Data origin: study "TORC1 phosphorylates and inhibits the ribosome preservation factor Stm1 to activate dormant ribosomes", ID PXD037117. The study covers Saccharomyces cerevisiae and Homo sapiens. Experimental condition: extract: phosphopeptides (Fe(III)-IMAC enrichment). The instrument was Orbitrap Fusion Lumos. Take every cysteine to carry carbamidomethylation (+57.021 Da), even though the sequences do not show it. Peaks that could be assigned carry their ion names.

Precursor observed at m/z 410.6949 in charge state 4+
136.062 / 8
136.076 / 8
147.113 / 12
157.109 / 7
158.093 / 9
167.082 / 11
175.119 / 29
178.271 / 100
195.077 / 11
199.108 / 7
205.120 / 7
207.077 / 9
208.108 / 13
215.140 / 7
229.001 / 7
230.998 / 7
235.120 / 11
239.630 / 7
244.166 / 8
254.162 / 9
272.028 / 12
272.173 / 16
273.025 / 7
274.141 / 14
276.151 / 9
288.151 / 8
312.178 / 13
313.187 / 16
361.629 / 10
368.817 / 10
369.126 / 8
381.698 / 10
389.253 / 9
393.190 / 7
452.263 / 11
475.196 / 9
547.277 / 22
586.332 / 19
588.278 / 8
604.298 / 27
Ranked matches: unassigned
Precursor neutral mass: 1638.750 Da